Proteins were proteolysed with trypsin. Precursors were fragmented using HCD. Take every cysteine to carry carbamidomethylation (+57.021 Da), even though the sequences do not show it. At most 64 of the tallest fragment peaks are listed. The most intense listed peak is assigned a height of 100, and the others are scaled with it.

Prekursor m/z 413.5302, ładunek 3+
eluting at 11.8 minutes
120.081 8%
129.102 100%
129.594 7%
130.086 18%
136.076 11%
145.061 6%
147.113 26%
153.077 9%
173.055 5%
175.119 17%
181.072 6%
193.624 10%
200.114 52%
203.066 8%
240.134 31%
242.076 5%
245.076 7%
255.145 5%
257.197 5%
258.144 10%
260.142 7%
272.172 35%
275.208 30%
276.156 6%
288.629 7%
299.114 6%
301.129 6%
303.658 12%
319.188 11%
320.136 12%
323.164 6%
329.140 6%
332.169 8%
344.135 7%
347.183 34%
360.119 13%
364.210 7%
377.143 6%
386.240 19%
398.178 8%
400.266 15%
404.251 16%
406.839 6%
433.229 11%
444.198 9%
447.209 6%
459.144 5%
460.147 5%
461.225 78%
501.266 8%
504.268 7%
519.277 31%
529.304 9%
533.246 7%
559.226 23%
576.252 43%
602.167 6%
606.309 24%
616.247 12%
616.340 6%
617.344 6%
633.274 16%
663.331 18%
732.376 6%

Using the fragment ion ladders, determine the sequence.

Precursor neutral mass is 1237.569 Da (m/z 413.5302, charge state 3+).

y ions: C-terminus first, starting mass water plus a proton (19.018):
y1 147.113: +128.095 = K
y2 275.208: +128.095 = K
y3 404.251: +129.043 = E
y4 519.277: +115.026 = D
y5 606.309: +87.032 = S
y6 663.331: +57.022 = G
Remainder from the last y ion to MH+: 575.25 = a gap of unknown composition

Here is the b series, read from the N-terminus and starting from a proton (1.007):
b ion 200.114: +199.107 = a gap (could be A + Q, in either order)
b ion 347.183: +147.069 = F
b ion 461.225: +114.042 = N
b ion 576.252: +115.027 = D
b ion 633.274: +57.022 = G

These singly charged ions give only part of the sequence: [gap 199.107]FNDGSDEKK.

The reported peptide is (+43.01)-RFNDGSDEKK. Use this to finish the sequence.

- (+43.01)-R: calculated 199.107, observed 199.107
Total: 1237.569 Da calculated, 1237.569 Da from the precursor.

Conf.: very high
What each peak is: 120.081 -> immonium F | 129.102 -> y1-H2O | 129.594 -> y2-NH3++ | 130.086 -> y1-NH3 | 145.061 -> GS internal | 147.113 -> y1 | 173.055 -> DG internal | 193.624 -> y3-H2O++ | 200.114 -> b1 | 203.066 -> SD internal | 240.134 -> EK-H2O internal | 245.076 -> DE internal | 257.197 -> y2-H2O | 258.144 -> EK internal | 260.142 -> y4++ | 275.208 -> y2 | 288.629 -> b4++ | 303.658 -> y5++ | 319.188 -> a2 | 323.164 -> y6-H2O++ | 332.169 -> y6++ | 347.183 -> b2 | 377.143 -> FND internal | 386.240 -> y3-H2O | 404.251 -> y3 | 433.229 -> a3 | 444.198 -> b3-NH3 | 461.225 -> b3 | 501.266 -> y4-H2O | 519.277 -> y4 | 559.226 -> b4-NH3 | 576.252 -> b4 | 606.309 -> y5 | 616.247 -> b5-NH3 | 633.274 -> b5 | 663.331 -> y6